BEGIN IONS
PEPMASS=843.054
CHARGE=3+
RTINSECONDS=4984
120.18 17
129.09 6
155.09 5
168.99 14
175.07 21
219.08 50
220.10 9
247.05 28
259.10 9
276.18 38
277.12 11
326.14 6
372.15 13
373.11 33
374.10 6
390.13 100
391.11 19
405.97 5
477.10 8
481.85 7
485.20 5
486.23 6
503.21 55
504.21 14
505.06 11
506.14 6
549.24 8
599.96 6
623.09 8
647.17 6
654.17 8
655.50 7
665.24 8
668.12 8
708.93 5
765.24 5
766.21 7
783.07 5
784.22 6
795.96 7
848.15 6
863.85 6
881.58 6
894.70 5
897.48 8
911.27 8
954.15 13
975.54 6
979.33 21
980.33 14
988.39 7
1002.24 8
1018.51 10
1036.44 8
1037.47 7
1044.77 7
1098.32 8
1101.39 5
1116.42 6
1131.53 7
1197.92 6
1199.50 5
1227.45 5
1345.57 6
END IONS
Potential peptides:
- VFEEYKDFGTQFGPVEC[Trioxidation]LNTR | fairly high
Molecular formula: C112H163N27O38S; Theoretical neutral mass: 2526.1373 Da; Matched intensity: 66%; Bond coverage: 10 of 20; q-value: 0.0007; From protein: Pyruvate carboxylase (pc.L, A0A974D4L2); Measured neutral mass: 2526.140 Da
Ion assignments: F immonium at 120.18, y1 at 175.07, a2 at 219.08, b2 at 247.05, y2-NH3 at 259.10, y2 at 276.18, y3-H2O at 372.15, y3-NH3 at 373.11, y3-NH3 isotope at 374.10, y3 at 390.13, y3 isotope at 391.11, a4 at 477.10, y4-H2O at 485.20, y4-NH3 at 486.23, y4 at 503.21, y4 isotope at 504.21, y11-H2O++ at 647.17, y5 at 654.17, b5 at 668.12, y6-H2O at 765.24, b15-H2O++ at 863.85, b7 at 911.27, y8 at 979.33, y8 isotope at 980.33, y9 at 1036.44, b9-NH3 at 1098.32, b10-NH3 at 1199.50

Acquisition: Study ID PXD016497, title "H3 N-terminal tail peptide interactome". Sample: Xenopus laevis. Experimental condition: material: egg extract; extract: biotinylated H3.3 N-terminal tail peptide pull-down, streptavidin beads. Protease: trypsin. Fragmentation: HCD; instrument: Orbitrap Fusion. Fragment tolerance: 0.5 m/z.